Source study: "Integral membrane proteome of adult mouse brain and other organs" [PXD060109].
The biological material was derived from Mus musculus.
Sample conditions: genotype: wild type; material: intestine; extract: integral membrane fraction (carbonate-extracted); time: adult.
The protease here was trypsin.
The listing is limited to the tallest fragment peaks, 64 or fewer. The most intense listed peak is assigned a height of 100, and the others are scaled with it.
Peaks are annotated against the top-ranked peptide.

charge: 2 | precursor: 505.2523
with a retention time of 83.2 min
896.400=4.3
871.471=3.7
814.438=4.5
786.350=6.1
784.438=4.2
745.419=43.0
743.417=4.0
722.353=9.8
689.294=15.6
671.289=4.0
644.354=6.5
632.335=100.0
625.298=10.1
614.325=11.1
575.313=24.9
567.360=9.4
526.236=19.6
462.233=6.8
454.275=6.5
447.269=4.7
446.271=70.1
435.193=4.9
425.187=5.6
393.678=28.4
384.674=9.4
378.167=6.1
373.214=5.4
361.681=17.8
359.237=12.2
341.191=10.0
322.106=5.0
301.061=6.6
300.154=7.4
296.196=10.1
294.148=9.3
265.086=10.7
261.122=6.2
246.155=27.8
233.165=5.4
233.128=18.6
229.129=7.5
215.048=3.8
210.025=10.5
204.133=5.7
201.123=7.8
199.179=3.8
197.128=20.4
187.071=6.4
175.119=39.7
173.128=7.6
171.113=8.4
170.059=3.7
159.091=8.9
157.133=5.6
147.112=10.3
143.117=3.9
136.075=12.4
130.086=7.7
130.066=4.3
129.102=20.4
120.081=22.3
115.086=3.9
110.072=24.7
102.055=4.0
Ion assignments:
y1 +R	175.12
y2 +A	246.16
y3 +I	359.24
y4 +S	446.27
y5 +E	575.31
y6 +G	632.34
y7 +L	745.42
y7++	373.21
b2 +IC(+47.98)	265.09
b3 +L	378.17
b4 +G	435.19
y2-NH3	229.13
y6-H2O	614.33
int. LG-CO	143.12
int. LG	171.11
int. SI-CO	173.13
int. GE	187.07
int. SI	201.12
int. LGE	300.15
int. C(+47.98)LG	322.11
imm E	102.06
Proposed peptide: IC(+47.98)LGESIAR
Confidence: 90%
Modifications: trioxidation on C2 | Bonds covered: 7 of 8 | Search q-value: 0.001 | Neutral mass: 1008.490 Da